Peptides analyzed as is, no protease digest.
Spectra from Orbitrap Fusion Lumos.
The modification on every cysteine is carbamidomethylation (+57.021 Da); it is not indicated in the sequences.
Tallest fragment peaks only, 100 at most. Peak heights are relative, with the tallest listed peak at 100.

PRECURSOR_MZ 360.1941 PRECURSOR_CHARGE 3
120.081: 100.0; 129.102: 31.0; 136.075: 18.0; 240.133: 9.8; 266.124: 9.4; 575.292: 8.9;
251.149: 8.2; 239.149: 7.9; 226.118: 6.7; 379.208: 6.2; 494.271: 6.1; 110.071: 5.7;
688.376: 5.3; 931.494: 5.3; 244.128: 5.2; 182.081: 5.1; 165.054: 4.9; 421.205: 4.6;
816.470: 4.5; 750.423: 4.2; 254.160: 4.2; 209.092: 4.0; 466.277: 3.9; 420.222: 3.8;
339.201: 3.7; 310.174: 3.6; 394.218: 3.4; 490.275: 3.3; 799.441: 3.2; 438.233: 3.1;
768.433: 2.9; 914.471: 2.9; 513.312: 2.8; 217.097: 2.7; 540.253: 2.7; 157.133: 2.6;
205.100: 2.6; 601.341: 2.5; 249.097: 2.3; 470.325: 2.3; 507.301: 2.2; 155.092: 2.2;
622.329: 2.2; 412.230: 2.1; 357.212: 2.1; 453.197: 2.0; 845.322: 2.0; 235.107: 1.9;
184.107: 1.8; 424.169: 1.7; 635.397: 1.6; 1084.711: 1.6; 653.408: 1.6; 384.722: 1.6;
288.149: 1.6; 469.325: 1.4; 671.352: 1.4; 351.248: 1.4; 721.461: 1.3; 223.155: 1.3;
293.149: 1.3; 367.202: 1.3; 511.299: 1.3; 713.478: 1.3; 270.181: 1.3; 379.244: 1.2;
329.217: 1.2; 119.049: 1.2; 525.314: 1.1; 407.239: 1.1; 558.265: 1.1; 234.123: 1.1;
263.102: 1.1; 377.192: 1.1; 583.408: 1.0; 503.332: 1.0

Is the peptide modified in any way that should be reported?
None.

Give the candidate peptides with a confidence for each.
FDKLHQKY
Estimated confidence: 0.99

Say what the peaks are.
182.081 [y1], 310.174 [y2], 438.233 [y3], 575.292 [y4], 288.149 [y4^2+], 688.376 [y5], 816.470 [y6], 931.494 [y7], 263.102 [b2], 293.149 [y2-NH3], 420.222 [y3-H2O], 421.205 [y3-NH3], 558.265 [y4-NH3], 671.352 [y5-NH3], 799.441 [y6-NH3], 914.471 [y7-NH3], 244.128 [b4-NH3^2+], 235.107 [a2], 223.155 [int(LH-CO)], 251.149 [int(LH)], 266.124 [int(HQ)], 357.212 [int(DKL)], 379.208 [int(LHQ)], 379.244 [int(KLH)], 394.218 [int(HQK)], 494.271 [int(DKLH)], 507.301 [int(KLHQ)], 110.071 [imm H], 120.081 [imm F], 136.075 [imm Y]

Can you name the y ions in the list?
y1, y2, y3, y4, y5, y6 and y7.

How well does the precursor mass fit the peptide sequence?
Computed m/z 360.1942, giving -0.2 ppm error.